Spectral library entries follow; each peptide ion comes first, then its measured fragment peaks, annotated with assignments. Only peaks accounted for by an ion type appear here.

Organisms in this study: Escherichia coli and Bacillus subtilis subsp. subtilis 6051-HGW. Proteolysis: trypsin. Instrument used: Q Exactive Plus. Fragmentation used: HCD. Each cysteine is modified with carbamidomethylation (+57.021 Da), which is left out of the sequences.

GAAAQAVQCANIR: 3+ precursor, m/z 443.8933
(72.081 100)(imm V)  (84.045 9)(imm Q-NH3)  (86.097 9)(imm L/I)  (101.071 26)(a2)  (129.066 10)(b2)  (133.043 3)(imm C(cam))  (158.092 2)(y1-NH3)  (175.119 17)(y1)  (200.103 9)(b3)  (271.139 9)(b4)
(342.176 6)(internal AAAQ)  (382.171 3)(b5-NH3)  (402.243 3)(y3)  (470.229 3)(b6)  (473.282 10)(y4)  (633.310 3)(y5)
Conf.: 0.99

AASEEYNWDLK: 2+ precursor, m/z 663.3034
(115.087 97)(a2)  (129.102 20)(y1-H2O)  (130.086 22)(y1-NH3)  (131.081 5)(internal AS-CO)  (136.076 27)(imm Y)  (141.066 5)(internal AS-H2O)  (143.081 76)(b2)  (147.112 31)(y1)  (159.076 10)(internal AS)  (189.087 56)(internal SE-CO)
(199.072 22)(internal SE-H2O)  (212.103 21)(b3-H2O)  (217.082 67)(internal SE)  (230.114 17)(b3)  (260.197 54)(y2)  (278.114 10)(internal YN)  (301.129 7)(internal NW)  (328.113 9)(internal SEE-H2O)  (341.145 17)(b4-H2O)  (346.124 25)(internal SEE)
(375.223 30)(y3)  (416.157 16)(internal NWD)  (470.188 7)(b5-H2O)  (561.303 31)(y4)  (675.346 43)(y5)  (838.409 100)(y6)  (949.441 10)(y7-H2O)  (967.450 85)(y7)  (1078.474 8)(y8-H2O)  (1096.483 26)(y8)
(1183.524 58)(y9)
Conf.: 0.99